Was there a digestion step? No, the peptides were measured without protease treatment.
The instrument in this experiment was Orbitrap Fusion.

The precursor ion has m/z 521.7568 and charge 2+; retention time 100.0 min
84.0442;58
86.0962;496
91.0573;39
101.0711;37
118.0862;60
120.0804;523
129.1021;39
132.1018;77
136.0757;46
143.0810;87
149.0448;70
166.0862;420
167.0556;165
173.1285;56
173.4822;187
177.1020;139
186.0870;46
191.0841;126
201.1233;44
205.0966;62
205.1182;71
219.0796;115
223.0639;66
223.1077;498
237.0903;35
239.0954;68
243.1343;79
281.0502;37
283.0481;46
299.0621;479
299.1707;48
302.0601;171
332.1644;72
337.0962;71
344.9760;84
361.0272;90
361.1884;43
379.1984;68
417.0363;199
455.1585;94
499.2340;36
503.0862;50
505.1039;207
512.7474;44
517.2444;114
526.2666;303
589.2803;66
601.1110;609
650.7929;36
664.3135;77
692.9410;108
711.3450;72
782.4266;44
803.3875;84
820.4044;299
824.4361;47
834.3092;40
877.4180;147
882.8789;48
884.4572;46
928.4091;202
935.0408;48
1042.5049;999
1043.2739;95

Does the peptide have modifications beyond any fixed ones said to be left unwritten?
No, none.

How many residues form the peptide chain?
Length: 10 residues.

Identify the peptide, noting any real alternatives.
- SMIGQFGVGF (99%)

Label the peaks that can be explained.
84.04 → imm(Q-NH3)
86.10 → imm(L/I)
101.07 → imm(Q)
120.08 → imm(F)
166.09 → y1
191.08 → a2
205.10 → y2-H2O
219.08 → b2
223.11 → y2
299.17 → int(IGQ)
332.16 → b3
361.19 → y4-H2O
379.20 → y4
499.23 → b5-H2O
512.75 → parent-H2O(2+)
517.24 → b5
526.27 → y5
664.31 → b6
711.35 → y7
820.40 → b8
824.44 → y8
877.42 → b9
1042.50 → parent

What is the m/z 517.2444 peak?
It is b5 at m/z 517.2444: the first 5 residues (SMIGQ), charge 1+.

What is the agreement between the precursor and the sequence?
The expected m/z is 521.7550, making the error +3.5 ppm.

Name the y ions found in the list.
y1, y2, y4, y5, y7 and y8.